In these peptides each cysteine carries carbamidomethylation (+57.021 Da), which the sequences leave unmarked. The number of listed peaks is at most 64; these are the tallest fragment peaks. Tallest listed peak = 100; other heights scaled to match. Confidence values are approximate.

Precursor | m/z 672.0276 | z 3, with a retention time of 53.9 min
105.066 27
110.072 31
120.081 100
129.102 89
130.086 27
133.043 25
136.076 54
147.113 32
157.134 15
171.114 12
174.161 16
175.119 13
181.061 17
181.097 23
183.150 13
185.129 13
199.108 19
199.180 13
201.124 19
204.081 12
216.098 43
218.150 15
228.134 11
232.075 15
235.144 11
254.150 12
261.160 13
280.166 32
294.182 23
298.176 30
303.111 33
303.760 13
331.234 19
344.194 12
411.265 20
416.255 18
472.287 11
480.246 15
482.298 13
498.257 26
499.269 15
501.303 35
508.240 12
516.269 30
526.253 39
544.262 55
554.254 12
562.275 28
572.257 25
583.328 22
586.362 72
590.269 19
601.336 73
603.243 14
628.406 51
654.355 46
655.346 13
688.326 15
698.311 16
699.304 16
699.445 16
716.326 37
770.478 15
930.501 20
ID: SQESGGGLIAAICAAPTVLAK, 0.99
Chemical formula: C86H148N24O29S | Calculated monoisotopic mass: 2013.0565 Da | Explained intensity: 36% | Bonds covered: 10 of 20 | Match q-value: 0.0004 | Source protein: Protein dj-1beta (dj-1beta, Q9VA37) | Measured neutral mass: 2013.061 Da | Stretches of unproven order: S1-Q2, E3-G7, I9-I12, P16-V18
Peak identities:
mz,ion
147.113,y1 +K
218.150,y2 +A
331.234,y3 +L
628.406,y6 +PTV
699.445,y7 +A
770.478,y8 +A
930.501,y9 +C
216.098,b2 +SQ
603.243,b7
716.326,b8 +L
129.102,y1-18
130.086,y1-17
201.124,y2-17
698.311,b8-18
699.304,b8-17
688.326,a8
228.134,internal GGL
280.166,internal PTV-18
298.176,internal PTV
303.111,internal CAA
482.298,internal PTVLA
133.043,immonium C(cam)

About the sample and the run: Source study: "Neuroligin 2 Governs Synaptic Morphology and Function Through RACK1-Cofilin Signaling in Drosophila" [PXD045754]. The origin of the sample is Drosophila melanogaster. The study asks how Drosophila Neuroligin 2 (DNlg2) controls F-actin assembly at the neuromuscular junction. Mass spectrometry was used to find DNlg2-interacting proteins. One experiment used GFP-Trap pull-down of EGFP-tagged DNlg2 against a GFP-only control. The other used GST pull-downs of the extracellular and intracellular DNlg2 fragments incubated with adult fly head lysate. Recorded for this sample: extract: affinity pull-down. Proteins were subjected to digestion with trypsin. Acquisition details: instrument Q Exactive, fragmentation HCD.